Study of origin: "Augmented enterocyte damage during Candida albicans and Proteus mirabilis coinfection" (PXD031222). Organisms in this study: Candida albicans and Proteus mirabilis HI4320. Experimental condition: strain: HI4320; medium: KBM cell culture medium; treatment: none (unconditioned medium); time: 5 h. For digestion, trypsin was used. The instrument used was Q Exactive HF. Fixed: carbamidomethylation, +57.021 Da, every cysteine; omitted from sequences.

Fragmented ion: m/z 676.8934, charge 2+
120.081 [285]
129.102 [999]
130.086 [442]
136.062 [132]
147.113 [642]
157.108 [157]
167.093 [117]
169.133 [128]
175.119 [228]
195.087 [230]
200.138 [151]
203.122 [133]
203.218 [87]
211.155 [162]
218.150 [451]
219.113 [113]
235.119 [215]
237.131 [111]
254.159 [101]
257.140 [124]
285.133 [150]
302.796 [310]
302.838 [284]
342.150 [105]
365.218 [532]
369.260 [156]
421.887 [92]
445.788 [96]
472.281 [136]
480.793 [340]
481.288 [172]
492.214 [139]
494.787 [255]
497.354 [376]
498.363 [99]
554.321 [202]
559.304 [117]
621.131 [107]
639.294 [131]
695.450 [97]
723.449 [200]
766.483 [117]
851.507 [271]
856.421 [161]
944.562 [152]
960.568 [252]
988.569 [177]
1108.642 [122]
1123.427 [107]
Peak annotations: 147.113 = y1 +K, 218.150 = y2 +A, 365.218 = y3 +F, 856.421 = y8, 369.260 = b3 +RVL, 497.354 = b4 +K, 723.449 = b6 +PE, 851.507 = b8 +AG, 988.569 = b9 +H, 494.787 = b9++, 129.102 = y1-H2O, 130.086 = y1-NH3, 200.138 = y2-H2O, 695.450 = a6, 960.568 = a9, 120.081 = imm F
Peptide: RVLKPEAGHFAK - firm, 99%
Molecular formula: C62H101N19O15
Theoretical neutral mass: 1351.7725 Da
Cleavages seen: 7 of 11
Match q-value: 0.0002
Protein's organism: Proteus mirabilis
Observed mass: 1351.772 Da
Specificity: one end was not made by the enzyme